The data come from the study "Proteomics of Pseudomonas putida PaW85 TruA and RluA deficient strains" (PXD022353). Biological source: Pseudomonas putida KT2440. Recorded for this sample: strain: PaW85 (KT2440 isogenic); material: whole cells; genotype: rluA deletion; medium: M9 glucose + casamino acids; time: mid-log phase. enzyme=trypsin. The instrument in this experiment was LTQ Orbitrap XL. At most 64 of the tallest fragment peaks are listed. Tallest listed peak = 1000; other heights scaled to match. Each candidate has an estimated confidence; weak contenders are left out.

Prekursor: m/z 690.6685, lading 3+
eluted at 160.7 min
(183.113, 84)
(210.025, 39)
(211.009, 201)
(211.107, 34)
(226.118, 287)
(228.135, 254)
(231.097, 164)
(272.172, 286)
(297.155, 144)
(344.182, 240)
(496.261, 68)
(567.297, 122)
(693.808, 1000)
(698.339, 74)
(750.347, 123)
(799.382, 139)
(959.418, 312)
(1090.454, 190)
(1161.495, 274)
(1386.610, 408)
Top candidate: LNTELLPQAMC[+57.0215]TMASHPR
Match confidence: 0.99
Calculated monoisotopic mass: 2068.9856 Da
Precursor error: -0.9 ppm
Cleavages seen: 11 of 17
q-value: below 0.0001
Protein's organism: Pseudomonas putida
Order not shown by the fragments: L1-N2, T3-L5, P7-Q8, S15-H16, P17-R18
Fragment annotation: y2 +PR 272.172 | y4 +SH 496.261 | y5 +A 567.297 | y6 +M 698.339 | y7 +T 799.382 | y8 +C[+57.0215] 959.418 | y9 +M 1090.454 | y10 +A 1161.495 | y12 +PQ 1386.610 | y12^2+ 693.808 | y13^2+ +L 750.347 | b2 +LN 228.135 | b2-NH3 211.107 | internal PQ 226.118 | internal TE 231.097 | internal PQA 297.155 | internal TEL 344.182